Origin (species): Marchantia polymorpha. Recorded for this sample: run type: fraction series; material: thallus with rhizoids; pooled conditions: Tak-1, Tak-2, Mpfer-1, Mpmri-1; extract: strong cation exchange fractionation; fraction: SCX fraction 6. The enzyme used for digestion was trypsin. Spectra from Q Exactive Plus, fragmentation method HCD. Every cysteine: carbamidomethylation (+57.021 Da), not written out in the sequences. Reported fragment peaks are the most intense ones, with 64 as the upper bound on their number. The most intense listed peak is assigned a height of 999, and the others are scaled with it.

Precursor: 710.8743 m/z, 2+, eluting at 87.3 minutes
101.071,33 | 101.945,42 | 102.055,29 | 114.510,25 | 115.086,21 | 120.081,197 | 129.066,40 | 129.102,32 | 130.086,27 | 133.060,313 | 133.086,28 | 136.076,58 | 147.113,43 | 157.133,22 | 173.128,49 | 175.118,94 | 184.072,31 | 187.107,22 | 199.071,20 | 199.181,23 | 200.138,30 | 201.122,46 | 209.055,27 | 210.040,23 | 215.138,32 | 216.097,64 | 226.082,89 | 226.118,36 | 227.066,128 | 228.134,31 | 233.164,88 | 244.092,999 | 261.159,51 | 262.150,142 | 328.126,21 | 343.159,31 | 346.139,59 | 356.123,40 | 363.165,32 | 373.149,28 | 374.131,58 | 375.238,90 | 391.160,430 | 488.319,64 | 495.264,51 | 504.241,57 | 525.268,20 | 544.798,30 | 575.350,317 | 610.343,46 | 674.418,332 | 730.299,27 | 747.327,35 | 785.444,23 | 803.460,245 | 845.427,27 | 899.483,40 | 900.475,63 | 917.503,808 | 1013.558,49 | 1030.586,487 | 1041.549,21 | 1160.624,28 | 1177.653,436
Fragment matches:
b2 244.092
y8 917.503
y9 1030.586
y10 1177.653
b3 391.160
y6 674.418
y5 575.350
y7 803.460
immonium F 120.081
y2 262.150
b2-NH3 227.066
y1 175.118
b2-H2O 226.082
internal FL-CO 233.164
y4 488.319
a2 216.097
y8-NH3 900.475
b3-NH3 374.131
b4 504.241
internal FL 261.159
y9-NH3 1013.558
internal SL-CO 173.128
internal SL 201.122
b6 747.327
immonium Q 101.071
a3 363.165
internal LN 228.134
internal NEV 343.159
internal LN-CO 200.138
immonium E 102.055
y10-NH3 1160.624
b3-H2O 373.149
b6-NH3 730.299
y7-H2O 785.444
internal VS 187.107
Peptide: DQFLNEVSLLSR, probability 99%
Modifications: none | Mass error: -1.2 ppm | Share of listed intensity explained: 81% | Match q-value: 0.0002